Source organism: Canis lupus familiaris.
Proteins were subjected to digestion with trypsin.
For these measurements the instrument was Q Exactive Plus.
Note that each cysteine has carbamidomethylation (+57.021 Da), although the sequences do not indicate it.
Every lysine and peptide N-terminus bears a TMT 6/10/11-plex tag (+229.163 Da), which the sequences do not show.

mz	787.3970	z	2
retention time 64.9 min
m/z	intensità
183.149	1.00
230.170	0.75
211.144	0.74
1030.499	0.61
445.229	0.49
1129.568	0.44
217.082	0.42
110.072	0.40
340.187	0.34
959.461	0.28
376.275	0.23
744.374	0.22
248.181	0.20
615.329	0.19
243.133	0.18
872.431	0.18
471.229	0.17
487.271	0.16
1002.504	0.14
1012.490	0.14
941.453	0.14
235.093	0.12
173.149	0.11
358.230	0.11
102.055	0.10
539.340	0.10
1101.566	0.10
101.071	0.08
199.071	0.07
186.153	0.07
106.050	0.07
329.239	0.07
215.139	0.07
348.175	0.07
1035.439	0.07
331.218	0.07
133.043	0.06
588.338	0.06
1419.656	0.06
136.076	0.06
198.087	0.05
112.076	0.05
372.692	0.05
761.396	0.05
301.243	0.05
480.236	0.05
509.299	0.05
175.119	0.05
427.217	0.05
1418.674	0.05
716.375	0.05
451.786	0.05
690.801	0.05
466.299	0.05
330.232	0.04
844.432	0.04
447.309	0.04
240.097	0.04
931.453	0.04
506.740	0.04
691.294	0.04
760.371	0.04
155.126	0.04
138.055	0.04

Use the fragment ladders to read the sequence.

Charge 2+ and m/z 787.3970 put the neutral mass of the precursor at 1572.779 Da.

The y ladder begins at 19.018 (water plus a proton) and is read from the C-terminus:
y1 106.050: +87.032 = S
y2 235.093: +129.043 = E
y3 348.175: +113.082 = L/I
y4 445.229: +97.054 = P
The last y ion falls 1128.56 short of MH+, which corresponds to an open gap

b-ion ladder, read starting at the N-terminus, from a single proton (1.007):
b1 358.230: +357.223 = Q with the terminal +229.16
b2 487.271: +129.041 = E
b3 615.329: +128.058 = Q
b4 744.374: +129.045 = E
b5 872.431: +128.057 = Q
b6 959.461: +87.030 = S
b7 1030.499: +71.038 = A
b8 1129.568: +99.069 = V

Match = QEQEQSAVPLES, mass (calc.) = 1572.783 Da. Caveat: nothing in these steps tells L from I.

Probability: 99%
Annotated peaks: 106.05 is y(1), 235.09 is y(2), 348.18 is y(3), 445.23 is y(4), 358.23 is b(1), 487.27 is b(2), 615.33 is b(3), 744.37 is b(4), 872.43 is b(5), 959.46 is b(6), 1030.50 is b(7), 1129.57 is b(8), 217.08 is y(2)-H2O, 427.22 is y(4)-H2O, 941.45 is b(6)-H2O, 1012.49 is b(7)-H2O, 330.23 is a(1), 716.38 is a(4), 844.43 is a(5), 1002.50 is a(7), 1101.57 is a(8), 340.19 is int PLE, 101.07 is imm Q, 102.06 is imm E, 230.17 is intact tag